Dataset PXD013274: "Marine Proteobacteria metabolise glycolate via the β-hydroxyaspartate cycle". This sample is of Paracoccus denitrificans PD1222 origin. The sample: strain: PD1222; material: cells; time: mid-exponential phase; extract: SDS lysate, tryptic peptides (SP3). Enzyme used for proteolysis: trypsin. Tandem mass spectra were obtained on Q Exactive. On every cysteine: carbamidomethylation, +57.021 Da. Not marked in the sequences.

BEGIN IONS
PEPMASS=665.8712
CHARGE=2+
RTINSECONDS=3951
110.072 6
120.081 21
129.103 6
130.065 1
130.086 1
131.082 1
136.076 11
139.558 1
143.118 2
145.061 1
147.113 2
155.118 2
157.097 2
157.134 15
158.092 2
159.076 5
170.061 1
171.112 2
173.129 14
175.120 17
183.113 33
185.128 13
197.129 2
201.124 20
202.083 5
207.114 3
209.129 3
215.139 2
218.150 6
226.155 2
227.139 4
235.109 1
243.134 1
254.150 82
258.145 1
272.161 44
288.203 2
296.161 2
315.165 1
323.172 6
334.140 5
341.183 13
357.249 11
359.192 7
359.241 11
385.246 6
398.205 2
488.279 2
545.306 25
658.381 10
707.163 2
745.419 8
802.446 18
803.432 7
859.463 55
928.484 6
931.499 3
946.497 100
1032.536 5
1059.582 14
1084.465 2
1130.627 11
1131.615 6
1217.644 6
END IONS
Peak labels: y1 at 175.120 | y2 at 288.203 | y3 at 359.241 | y4 at 488.279 | y5 at 545.306 | y6 at 658.381 | y7 at 745.419 | y8 at 802.446 | y9 at 859.463 | y10 at 946.497 | y11 at 1059.582 | y12 at 1130.627 | y13 at 1217.644 | b2 at 201.124 | b3 at 272.161 | b4 at 385.246 | y1-NH3 at 158.092 | y10-H2O at 928.484 | b2-H2O at 183.113 | b3-H2O at 254.150 | a2 at 173.129 | a4 at 357.249 | internal SA-CO at 131.082 | internal IG-CO at 143.118 | internal SG at 145.061 | internal AL-CO at 157.134 | internal SA at 159.076 | internal IG at 171.112 | internal AL at 185.128 | internal SGG at 202.083 | internal LSG at 258.145 | internal LSGG at 315.165 | internal SALS at 359.192
Shortlist: {"LSALSGGSIGEALR": "99%"}
Modifications: none
Matched intensity: 81%
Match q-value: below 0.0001
Protein: DNA polymerase III, delta prime subunit (Pden_2145, A1B3Z3)
Species: Paracoccus denitrificans
Stretches of unproven order: none